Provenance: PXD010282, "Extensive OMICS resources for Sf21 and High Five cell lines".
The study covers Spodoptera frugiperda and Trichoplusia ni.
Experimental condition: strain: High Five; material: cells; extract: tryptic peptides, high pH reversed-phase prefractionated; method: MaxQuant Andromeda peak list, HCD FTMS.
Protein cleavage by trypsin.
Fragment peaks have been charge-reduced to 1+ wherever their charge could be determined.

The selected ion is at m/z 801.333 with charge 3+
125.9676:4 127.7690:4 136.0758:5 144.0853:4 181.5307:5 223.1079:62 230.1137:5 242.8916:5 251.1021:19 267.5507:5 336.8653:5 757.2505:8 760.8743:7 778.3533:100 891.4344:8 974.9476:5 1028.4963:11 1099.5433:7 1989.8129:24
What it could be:
  SYAGTDGDEDEYAHLPSATC[Carbamidomethyl]SR, 60%
  another sequence or form, 40%
Precursor neutral mass: 2400.977 Da
Fragment annotation:
y7	778.3533
y8	891.4344
y9	1028.4963
y10	1099.5433
b2	251.1021
a2	223.1079
internal-AGT	230.1137
imm. Y	136.0758